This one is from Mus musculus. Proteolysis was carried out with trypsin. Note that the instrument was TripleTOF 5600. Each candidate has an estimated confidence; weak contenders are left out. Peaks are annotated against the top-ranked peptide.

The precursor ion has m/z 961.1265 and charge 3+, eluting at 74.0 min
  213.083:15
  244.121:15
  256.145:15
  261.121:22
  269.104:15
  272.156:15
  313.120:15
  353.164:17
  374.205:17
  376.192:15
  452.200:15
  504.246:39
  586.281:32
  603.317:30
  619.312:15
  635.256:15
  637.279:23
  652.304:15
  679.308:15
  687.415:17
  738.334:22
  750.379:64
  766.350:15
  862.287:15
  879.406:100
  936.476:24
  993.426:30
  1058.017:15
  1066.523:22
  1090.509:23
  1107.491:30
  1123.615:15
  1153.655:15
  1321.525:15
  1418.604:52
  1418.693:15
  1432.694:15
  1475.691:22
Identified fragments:
  879.406 y(7)+
  993.426 y(8)+ +N
  1107.491 y(9)+ +N
  1475.691 y(13)+
  738.334 y(13)++
  1066.523 y(18)++
  376.192 b(3)+ +DLF
  504.246 b(4)+ +Q
  603.317 b(5)+ +V
  750.379 b(6)+ +F
  652.304 y(11)-H2O++
  586.281 b(5)-NH3+
Proposed sequence: DLFQVFPYIPWGPDVNNTVC[+57.0215]TNER
Reliability: highly likely
Modified residues: carbamidomethylation on C20; Error: +1.2 ppm; Organism: Mus musculus; Observed mass: 2880.358 Da; Residues whose order the peaks leave open: D1-F3, P7-W11, G12-V15, T18-R24